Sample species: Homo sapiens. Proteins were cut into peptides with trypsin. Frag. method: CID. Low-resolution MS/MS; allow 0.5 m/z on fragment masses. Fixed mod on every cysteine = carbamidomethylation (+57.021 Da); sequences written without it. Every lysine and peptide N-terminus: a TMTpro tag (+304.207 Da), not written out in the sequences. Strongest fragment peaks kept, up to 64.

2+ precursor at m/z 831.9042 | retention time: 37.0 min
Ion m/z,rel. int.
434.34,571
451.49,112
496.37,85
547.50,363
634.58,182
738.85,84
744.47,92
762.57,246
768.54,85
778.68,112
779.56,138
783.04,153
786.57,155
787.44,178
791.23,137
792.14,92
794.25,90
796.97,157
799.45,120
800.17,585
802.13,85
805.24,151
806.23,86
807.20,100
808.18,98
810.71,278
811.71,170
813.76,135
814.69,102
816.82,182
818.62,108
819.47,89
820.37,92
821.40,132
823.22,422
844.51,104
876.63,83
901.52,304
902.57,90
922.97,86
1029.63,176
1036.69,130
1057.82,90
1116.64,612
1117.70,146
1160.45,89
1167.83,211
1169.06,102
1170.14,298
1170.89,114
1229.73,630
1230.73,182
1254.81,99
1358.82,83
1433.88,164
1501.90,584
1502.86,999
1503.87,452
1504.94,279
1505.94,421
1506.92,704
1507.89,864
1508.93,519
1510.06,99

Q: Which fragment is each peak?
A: 1229.73 -> y11, 1116.64 -> y10, 434.34 -> b1, 823.22 -> prec-H2O 2+, 547.50 -> b2, 901.52 -> y8, 762.57 -> b4, 1167.83 -> b8, 1230.73 -> y11 iso1, 634.58 -> b3, 787.44 -> y6, 1029.63 -> y9, 1117.70 -> y10 iso1, 1036.69 -> b7, 451.49 -> y8 2+, 844.51 -> y7, 1254.81 -> b9, 902.57 -> y8 iso1, 496.37 -> y4, 876.63 -> b6

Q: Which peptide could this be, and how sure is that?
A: ELSQGGCMSSFR (99%)

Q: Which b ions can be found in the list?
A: b1, b2, b3, b4, b6, b7, b8 and b9.